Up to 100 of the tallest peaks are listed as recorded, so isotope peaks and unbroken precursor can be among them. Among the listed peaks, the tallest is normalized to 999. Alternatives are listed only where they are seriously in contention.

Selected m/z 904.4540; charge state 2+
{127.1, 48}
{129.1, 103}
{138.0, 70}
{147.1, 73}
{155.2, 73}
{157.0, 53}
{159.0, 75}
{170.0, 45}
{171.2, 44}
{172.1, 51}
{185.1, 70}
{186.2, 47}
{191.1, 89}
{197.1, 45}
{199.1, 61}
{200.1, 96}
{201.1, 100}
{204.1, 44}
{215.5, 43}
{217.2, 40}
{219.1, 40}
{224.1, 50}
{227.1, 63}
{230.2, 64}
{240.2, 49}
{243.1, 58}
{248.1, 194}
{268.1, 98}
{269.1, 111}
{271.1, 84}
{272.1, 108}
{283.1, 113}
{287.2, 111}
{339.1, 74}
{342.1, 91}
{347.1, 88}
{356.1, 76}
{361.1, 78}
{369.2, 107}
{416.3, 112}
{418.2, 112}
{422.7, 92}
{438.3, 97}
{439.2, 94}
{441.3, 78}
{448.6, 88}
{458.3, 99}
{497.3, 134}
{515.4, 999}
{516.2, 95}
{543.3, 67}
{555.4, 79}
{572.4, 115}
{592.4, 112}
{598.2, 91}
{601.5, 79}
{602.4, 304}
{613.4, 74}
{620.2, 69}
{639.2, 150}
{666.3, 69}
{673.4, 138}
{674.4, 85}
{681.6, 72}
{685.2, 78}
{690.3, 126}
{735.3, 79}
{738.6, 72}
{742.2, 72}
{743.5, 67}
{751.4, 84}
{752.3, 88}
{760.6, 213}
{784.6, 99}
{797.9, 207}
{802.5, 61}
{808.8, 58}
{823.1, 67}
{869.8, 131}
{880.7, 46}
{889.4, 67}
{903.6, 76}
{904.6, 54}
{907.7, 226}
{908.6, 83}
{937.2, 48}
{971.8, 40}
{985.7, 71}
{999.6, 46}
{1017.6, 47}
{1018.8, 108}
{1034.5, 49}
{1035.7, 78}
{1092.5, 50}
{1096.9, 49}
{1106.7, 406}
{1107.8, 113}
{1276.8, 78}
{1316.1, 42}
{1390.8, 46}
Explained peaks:
  129.1 y1-H2O+
  147.1 y1+
  191.1 a2+
  201.1 b2-H2O+
  219.1 b2+
  230.2 y2-H2O+
  248.1 y2+
  272.1 b3-H2O+
  347.1 b4+
  361.1 y3+
  418.2 b5+ or y4+
  497.3 y5-H2O+
  515.4 y5+
  516.2 y5+ iso1
  572.4 b7-NH3+
  602.4 y6+
  639.2 y13++
  673.4 y7+
  685.2 b8-NH3+
  743.5 y8-NH3+
  760.6 y8+
  907.7 y9+
  908.6 y9+ iso1
  1017.6 y10-H2O+
  1035.7 y10+
  1106.7 y11+
  1107.8 y11+ iso1
Proposed peptide: MSAGANGIAQFSASPGITK, probability 99%
Chemical formula: C77H126N22O26S
Calculated mass: 1806.8934 Da
Explained intensity: 44%
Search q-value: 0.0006
Organism: Fusarium oxysporum
Order not fixed by the main ion series: M1-S2, A3-G4, A5-N6, G7-I8, P15-G16

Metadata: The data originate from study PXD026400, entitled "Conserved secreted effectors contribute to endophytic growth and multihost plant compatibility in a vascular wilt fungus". The biological material was derived from Fusarium oxysporum f. sp. lycopersici 4287. The study looks for fungal effectors (Early Root Compatibility effectors) that Fusarium oxysporum secretes during early growth on host and non-host plant roots. Secreted proteins were profiled by LC-MS/MS from apoplastic fluid of infected tomato roots or from fungal culture filtrate. Only one run, likely a culture filtrate sample, is included here. Experimental condition: strain: 4287; extract: secreted proteins, 3 kDa cutoff concentrate, in-gel trypsin digest. enzyme=trypsin. Spectra from LTQ Orbitrap Elite. Fragment masses are of low resolution, good to about 0.5 m/z.